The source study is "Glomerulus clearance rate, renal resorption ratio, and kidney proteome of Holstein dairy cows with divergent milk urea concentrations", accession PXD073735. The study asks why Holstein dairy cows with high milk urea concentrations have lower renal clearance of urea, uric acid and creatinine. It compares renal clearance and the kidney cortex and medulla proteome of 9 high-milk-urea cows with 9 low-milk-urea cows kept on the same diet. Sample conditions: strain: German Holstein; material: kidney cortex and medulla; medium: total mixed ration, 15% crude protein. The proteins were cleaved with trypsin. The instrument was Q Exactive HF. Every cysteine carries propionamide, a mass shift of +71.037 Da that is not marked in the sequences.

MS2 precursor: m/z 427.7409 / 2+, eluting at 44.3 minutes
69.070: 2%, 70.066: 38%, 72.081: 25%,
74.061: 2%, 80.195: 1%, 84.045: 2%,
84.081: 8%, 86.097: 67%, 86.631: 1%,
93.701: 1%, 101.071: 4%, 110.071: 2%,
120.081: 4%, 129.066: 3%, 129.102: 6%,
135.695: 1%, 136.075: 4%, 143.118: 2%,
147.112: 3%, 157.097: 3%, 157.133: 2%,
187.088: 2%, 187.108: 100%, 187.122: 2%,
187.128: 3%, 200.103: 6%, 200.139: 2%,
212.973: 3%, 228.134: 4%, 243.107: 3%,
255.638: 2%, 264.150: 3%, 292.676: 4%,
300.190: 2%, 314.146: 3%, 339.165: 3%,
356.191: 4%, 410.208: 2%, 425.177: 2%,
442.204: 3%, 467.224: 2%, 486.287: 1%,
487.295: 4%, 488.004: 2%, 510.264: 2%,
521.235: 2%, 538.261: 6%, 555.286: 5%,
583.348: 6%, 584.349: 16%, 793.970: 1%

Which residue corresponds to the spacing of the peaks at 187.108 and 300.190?
The interval measures 113.082 and matches leucine or isoleucine (L/I), residue mass 113.084.

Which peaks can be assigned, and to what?
y2 +PA 187.108, y3 +I 300.190, b2 +GA 129.066, b3 +A 200.103, b5 +QN 442.204, b6 +I 555.286, b5-NH3 425.177, b6-NH3 538.261, a2 101.071, int. NI-CO 200.139, int. NI 228.134, int. QN 243.107, int. AQN 314.146, int. QNI 356.191, immonium P 70.066, immonium Q-NH3 84.045, immonium L/I 86.097

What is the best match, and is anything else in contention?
{"GAAQNIIPA": "95%"}